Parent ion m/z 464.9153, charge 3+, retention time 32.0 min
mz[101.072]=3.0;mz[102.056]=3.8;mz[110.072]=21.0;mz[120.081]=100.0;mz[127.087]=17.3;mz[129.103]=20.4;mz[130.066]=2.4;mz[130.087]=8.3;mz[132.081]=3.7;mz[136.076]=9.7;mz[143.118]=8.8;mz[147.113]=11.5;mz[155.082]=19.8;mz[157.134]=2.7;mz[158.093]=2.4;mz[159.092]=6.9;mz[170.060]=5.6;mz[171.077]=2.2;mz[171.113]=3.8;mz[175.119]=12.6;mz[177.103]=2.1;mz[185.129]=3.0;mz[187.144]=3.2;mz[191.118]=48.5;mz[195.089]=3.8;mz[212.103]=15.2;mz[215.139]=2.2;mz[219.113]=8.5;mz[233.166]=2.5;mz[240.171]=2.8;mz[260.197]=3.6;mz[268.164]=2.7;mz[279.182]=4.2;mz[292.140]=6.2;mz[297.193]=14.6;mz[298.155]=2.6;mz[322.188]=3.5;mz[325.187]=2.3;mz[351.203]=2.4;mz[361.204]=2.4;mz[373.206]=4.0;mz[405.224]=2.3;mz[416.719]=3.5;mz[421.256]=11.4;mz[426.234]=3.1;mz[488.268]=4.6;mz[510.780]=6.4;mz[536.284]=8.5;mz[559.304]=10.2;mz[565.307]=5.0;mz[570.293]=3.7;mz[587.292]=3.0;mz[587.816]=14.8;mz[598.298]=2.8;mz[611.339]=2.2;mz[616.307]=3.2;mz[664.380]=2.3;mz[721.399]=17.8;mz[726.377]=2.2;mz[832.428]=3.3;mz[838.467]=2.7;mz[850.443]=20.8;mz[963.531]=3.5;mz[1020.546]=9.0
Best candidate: AFGPGIEGKDVFR 0.99
Modified residues: none; Monoisotopic mass: 1391.7197 Da; Error: +3.1 ppm; Matched intensity: 66%; Cleavages seen: 11 of 12; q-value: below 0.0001; From protein: Filamin-B (Flnb, Q80X90)
Fragment assignments:
  102.056 imm. E
  120.081 imm. F
  127.087 int GP-CO
  143.118 int GI-CO
  155.082 int GP
  158.093 y1-NH3
  171.113 int GI
  175.119 y1
  191.118 a2
  212.103 int GPG
  219.113 b2
  268.164 int PGI
  322.188 y2
  325.187 int GPGI
  361.204 y6++
  373.206 y10+++
  416.719 y7-H2O++
  421.256 y3
  510.780 y9++
  536.284 y4
  559.304 y10++
  587.816 y11++
  664.380 y5
  721.399 y6
  832.428 y7-H2O
  850.443 y7
  963.531 y8
  1020.546 y9

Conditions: Sample organism: Mus musculus. Recorded for this sample: strain: GAN-KP gastric cancer cells; material: extracellular vesicles from conditioned medium. Enzyme used for proteolysis: trypsin. The spectra were recorded on Q Exactive.